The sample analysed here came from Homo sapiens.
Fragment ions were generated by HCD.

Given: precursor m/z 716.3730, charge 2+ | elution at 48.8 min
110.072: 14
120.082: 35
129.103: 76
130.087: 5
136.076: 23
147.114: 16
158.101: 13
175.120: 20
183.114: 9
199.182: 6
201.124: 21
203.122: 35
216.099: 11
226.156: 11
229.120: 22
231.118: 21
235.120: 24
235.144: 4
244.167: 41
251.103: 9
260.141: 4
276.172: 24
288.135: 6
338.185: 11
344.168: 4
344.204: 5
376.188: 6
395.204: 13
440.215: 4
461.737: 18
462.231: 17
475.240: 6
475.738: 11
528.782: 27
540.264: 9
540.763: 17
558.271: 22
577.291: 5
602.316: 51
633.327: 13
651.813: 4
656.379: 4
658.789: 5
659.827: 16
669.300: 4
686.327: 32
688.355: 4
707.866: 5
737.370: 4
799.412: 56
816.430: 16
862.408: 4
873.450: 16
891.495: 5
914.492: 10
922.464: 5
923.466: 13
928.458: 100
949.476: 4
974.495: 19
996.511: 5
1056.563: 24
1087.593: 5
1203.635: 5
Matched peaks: [(175.120, "y1 +R"), (338.185, "y2 +Y"), (395.204, "y3 +G"), (558.271, "y4 +Y"), (686.327, "y5 +Q"), (799.412, "y6 +I"), (928.458, "y7 +E"), (1056.563, "y8 +K"), (528.782, "y8^2+"), (1203.635, "y9 +F"), (602.316, "y9^2+"), (659.827, "y10^2+ +D"), (229.120, "b2 +ID"), (376.188, "b3 +F"), (633.327, "b5 +KE"), (540.264, "y4-H2O"), (669.300, "y5-NH3"), (201.124, "a2"), (707.866, "parent-NH3^2+"), (276.172, "int FK"), (120.082, "Imm-F"), (136.076, "Imm-Y")]
Putative peptide: IDFKEIQYGYR
P(correct): 0.99
Alternatives: nothing close
Elemental formula: C67H98N16O19
Observed mass: 1430.731 Da
Residues whose order the peaks leave open: none